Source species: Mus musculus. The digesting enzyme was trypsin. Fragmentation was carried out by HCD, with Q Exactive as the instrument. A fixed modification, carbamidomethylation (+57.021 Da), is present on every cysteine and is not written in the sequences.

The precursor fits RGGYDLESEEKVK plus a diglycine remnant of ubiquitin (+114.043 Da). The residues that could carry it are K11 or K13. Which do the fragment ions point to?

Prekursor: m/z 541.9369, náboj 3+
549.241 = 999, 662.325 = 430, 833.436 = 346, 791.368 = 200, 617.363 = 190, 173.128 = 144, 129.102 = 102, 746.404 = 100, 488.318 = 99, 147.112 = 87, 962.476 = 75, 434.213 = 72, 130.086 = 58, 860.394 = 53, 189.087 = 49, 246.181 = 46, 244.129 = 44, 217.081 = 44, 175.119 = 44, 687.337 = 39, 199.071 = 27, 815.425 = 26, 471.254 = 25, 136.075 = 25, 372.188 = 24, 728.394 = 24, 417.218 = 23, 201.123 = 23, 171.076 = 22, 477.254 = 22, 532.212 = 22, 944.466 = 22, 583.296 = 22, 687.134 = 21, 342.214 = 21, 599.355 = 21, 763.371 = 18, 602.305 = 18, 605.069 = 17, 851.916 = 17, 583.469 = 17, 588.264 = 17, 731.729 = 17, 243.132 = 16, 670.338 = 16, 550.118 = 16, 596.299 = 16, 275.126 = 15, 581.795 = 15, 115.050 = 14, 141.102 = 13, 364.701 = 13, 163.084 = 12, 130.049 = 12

The modification sits at K11, so the peptide is RGGYDLESEEK(+114.04)VK. It is K11, and not K13, that fits y1 at 147.112 and y2 at 246.181.

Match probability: 99%
Peak labels: 147.112 -> y1; 246.181 -> y2; 488.318 -> y3; 617.363 -> y4; 746.404 -> y5; 833.436 -> y6; 417.218 -> y6++; 962.476 -> y7; 434.213 -> b4; 549.241 -> b5; 275.126 -> b5++; 662.325 -> b6; 791.368 -> b7; 129.102 -> y1-H2O; 130.086 -> y1-NH3; 599.355 -> y4-H2O; 728.394 -> y5-H2O; 364.701 -> y5-H2O++; 815.425 -> y6-H2O; 944.466 -> y7-H2O; 532.212 -> b5-NH3; 860.394 -> b8-H2O; 763.371 -> a7; 115.050 -> internal GG; 189.087 -> internal ES-CO; 199.071 -> internal ES-H2O; 217.081 -> internal ES; 243.132 -> internal LE; 342.214 -> internal K(+114.04)V; 372.188 -> internal EK(+114.04); 471.254 -> internal EK(+114.04)V; 588.264 -> internal SEEK(+114.04); 136.075 -> imm Y